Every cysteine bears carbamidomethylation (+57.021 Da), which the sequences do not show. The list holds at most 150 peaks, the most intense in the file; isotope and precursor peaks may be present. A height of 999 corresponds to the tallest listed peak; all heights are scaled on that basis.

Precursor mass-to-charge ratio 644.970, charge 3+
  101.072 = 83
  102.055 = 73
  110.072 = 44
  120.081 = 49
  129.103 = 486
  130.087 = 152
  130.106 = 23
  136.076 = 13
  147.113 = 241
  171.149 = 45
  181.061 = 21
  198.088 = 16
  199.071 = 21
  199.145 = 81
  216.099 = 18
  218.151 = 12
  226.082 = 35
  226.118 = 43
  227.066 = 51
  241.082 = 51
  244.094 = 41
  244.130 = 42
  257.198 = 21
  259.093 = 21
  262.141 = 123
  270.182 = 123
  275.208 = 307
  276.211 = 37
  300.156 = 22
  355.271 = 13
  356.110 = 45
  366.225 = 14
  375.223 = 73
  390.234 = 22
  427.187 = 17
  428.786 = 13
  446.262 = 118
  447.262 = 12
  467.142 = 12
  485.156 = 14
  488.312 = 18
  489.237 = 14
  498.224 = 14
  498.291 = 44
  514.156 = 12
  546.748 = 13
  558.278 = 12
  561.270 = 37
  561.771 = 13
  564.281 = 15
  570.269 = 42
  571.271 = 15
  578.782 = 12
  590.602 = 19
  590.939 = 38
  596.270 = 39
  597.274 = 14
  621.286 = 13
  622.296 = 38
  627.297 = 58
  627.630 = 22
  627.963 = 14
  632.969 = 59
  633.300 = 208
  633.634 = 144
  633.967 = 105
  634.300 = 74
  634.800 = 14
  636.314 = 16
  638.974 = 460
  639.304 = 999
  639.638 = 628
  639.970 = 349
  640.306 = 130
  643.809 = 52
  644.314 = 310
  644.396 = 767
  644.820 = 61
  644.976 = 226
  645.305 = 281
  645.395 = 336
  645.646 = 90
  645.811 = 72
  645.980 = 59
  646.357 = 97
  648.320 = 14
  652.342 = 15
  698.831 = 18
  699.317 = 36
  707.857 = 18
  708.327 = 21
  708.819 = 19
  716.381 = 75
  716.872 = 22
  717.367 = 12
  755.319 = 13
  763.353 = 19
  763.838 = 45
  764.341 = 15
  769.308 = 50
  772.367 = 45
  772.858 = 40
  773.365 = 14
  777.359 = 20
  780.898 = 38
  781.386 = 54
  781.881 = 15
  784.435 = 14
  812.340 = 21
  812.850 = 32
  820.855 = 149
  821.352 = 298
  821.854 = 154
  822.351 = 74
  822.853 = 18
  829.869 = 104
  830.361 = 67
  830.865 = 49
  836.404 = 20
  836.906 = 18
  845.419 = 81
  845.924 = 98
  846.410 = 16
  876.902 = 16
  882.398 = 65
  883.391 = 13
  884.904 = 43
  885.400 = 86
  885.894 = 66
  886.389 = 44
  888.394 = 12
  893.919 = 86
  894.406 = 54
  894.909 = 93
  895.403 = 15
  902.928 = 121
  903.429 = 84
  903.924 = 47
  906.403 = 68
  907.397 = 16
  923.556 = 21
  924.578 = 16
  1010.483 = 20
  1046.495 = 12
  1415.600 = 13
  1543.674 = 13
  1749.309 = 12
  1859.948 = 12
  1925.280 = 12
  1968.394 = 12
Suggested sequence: QDEEQRLKEEEEDKK [0.90]
Modified residues: none; Share of listed intensity explained: 62%; Bond coverage: 11 of 14; Species: Homo sapiens
Explained peaks:
a1	101.072
immonium E	102.055
y1-H2O	129.103
y1-NH3	130.087
y1-H2O 13C	130.106
y1	147.113
a2	216.099
b2-H2O	226.082
b2-NH3	227.066
internal-EE-H2O	241.082
b2	244.094
internal-DK	244.130
y2-H2O	257.198
internal-EE	259.093
y2	275.208
y2 13C	276.211
b3-NH3	356.110
y3	390.234
b4-NH3	485.156
b9-NH3++	570.269
b9++	578.782
precursor-H2O+++	638.974
precursor-NH3+++	639.304
precursor-NH3+++ 13C	639.638
precursor-NH3+++ 13C2	639.970
precursor-NH3+++ 13C3	640.306
precursor+++	644.976
precursor+++ 13C	645.305
y5	648.320
y10++	652.342
b11-H2O++	698.831
b11-NH3++	699.317
y11-NH3++	707.857
y11++	716.381
b12-H2O++	763.353
b12-NH3++	763.838
b12-NH3++ 13C	764.341
b6-NH3	769.308
y6	777.359
y12++	780.898
b13-H2O++	820.855
b13-NH3++	821.352
b13-NH3++ 13C	821.854
b13-NH3++ 13C2	822.351
b13-NH3++ 13C3	822.853
b13++	829.869
y13-H2O++	836.404
y13-H2O++ 13C	836.906
y13++	845.419
y13++ 13C	845.924
b7-NH3	882.398
b14-H2O++	884.904
b14-NH3++	885.400
b14-NH3++ 13C	885.894
b14-NH3++ 13C2	886.389
y7-H2O	888.394
b14++	893.919
y14-NH3++	894.406
y14-NH3++ 13C	894.909
y14++	902.928
y14++ 13C	903.429
y14++ 13C2	903.924
y7	906.403
b8-NH3	1010.483
b12	1543.674

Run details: Species sampled: Homo sapiens. Experimental condition: material: cells; extract: HLA class I bound peptides (immunoprecipitation); fraction: SCX fraction 2. The peptide ions were fragmented by HCD.